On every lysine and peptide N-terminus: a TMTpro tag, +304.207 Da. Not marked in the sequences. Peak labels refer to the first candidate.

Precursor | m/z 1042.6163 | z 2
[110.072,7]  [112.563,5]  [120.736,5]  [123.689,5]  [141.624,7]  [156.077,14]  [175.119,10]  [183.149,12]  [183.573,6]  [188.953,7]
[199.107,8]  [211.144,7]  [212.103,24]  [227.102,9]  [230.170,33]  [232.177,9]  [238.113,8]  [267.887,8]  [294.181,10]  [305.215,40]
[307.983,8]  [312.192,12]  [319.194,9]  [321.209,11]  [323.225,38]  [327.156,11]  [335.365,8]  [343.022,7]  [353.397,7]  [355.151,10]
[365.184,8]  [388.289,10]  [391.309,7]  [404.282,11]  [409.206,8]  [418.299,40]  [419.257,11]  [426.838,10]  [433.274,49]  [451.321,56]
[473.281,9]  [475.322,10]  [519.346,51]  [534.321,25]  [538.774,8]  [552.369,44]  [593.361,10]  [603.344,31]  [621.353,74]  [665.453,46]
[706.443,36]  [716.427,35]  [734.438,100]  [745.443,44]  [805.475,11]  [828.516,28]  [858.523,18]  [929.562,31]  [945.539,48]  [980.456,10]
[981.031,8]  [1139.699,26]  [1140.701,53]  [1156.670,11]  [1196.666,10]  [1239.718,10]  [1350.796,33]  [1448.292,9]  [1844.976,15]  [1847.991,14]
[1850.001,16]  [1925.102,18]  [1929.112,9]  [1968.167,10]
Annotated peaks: 183.149 internal-LP-CO, 211.144 internal-LP, 212.103 internal-PN, 294.181 internal-PIT-H2O, 305.215 intact tag, 312.192 internal-PIT, 433.274 b1, 451.321 y1, 534.321 b2, 552.369 y2, 593.361 a3, 603.344 b3-H2O, 621.353 b3, 665.453 y3, 706.443 a4, 716.427 b4-H2O, 734.438 b4, 828.516 y4, 929.562 y5, 945.539 b6, 1139.699 y7, 1350.796 y9
Candidate: QTSLPNPITYLTK
Certainty: near certain, 99%
PTMs: only the fixed ones | Formula: C83[13C]14H160N18[15N]4O27 | Monoisotopic mass: 2083.2174 Da | Explained intensity: 53% | Backbone bonds with an ion: 10 of 12 | Protein match: NADH dehydrogenase [ubiquinone] 1 beta subcomplex subunit 10 (Ndufb10, Q9DCS9) | Protein positions: 23-35 | Specificity: one end was not made by the enzyme | Residues whose order the peaks leave open: P5-N6, P7-I8

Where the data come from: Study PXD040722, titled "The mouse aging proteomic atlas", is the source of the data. The origin of the sample is Mus musculus. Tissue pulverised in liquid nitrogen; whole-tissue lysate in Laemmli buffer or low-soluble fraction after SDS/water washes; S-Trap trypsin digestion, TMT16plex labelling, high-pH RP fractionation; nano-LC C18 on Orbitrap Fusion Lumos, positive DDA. Conditions of this sample: strain: C57BL/6J; genotype: wild type; mixed in run: ages 6, 15, 24 and 30 months. Enzyme: trypsin. Measurements were performed with Orbitrap Fusion Lumos as the instrument.